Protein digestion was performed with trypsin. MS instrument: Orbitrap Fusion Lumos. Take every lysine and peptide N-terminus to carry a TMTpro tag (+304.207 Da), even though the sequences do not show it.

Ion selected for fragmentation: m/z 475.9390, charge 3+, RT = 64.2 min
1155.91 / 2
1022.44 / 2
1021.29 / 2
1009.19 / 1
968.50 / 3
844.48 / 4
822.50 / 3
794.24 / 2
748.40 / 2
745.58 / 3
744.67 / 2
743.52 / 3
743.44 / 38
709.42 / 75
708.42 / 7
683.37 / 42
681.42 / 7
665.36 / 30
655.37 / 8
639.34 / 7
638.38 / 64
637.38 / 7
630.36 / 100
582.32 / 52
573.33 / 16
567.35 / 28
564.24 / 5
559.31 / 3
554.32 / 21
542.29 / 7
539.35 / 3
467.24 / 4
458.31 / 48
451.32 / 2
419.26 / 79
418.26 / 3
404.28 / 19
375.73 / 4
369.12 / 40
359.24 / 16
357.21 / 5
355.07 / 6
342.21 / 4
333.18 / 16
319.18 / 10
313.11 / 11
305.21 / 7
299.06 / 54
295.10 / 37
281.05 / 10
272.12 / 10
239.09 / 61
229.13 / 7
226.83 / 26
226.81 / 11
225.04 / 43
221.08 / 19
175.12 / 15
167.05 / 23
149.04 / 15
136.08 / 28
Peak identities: 175.12 [y1]; 359.24 [y3]; 458.31 [y4]; 573.33 [y5]; 630.36 [y6]; 743.44 [y7]; 844.48 [y8]; 419.26 [b1]; 582.32 [b2]; 683.37 [b3]; 968.50 [b6]; 229.13 [y2-17]; 342.21 [y3-17]; 665.36 [b3-18]; 554.32 [a2]; 655.37 [a3]; 272.12 [internal GDV]; 136.08 [Y immonium]; 305.21 [tag ion]
Rank 1: NYTIGDVIAR, almost certain
Chemical formula: C57[13C]7H105N15[15N]2O19; Calculated mass: 1424.7948 Da; Cleavages seen: 8 of 9; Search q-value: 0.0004; Measured neutral mass: 1424.795 Da